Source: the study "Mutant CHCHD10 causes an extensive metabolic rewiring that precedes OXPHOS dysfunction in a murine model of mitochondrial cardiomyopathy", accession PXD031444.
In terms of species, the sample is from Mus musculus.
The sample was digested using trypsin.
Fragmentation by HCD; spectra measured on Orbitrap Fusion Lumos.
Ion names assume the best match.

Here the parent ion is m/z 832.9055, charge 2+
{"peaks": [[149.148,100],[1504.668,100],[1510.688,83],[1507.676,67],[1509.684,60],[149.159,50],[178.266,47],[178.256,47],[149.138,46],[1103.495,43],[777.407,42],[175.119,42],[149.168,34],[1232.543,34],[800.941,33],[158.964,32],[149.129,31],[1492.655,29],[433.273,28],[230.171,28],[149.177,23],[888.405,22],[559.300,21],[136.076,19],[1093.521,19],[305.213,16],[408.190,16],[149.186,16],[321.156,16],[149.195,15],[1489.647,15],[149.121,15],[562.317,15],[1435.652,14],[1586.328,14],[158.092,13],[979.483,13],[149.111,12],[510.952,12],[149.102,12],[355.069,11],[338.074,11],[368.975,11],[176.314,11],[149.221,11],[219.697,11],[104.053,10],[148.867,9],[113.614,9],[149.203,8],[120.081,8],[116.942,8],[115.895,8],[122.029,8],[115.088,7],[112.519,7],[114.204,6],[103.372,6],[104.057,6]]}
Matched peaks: 175.119 [y1 +R] | 888.405 [y7] | 1103.495 [y9 +TN] | 1232.543 [y10 +E] | 433.273 [b1 +[TMTpro]-Q] | 562.317 [b2 +E] | 777.407 [b4 +TN] | 979.483 [b6 +MA] | 1093.521 [b7 +N] | 158.092 [y1-NH3] | 321.156 [y2-NH3] | 408.190 [y3-NH3] | 104.053 [immonium M] | 120.081 [immonium F] | 136.076 [immonium Y] | 305.213 [cleaved tag]
Candidate: [TMTpro]-QETNMANFSYR
Match probability: 99%
Modifications: a TMTpro tag on the N-terminus | Elemental formula: C65[13C]7H110N18[15N]2O23S | Organism: Mus musculus | Neutral mass: 1663.796 Da | Order not shown by the fragments: T3-N4, M5-A6, F8-Y10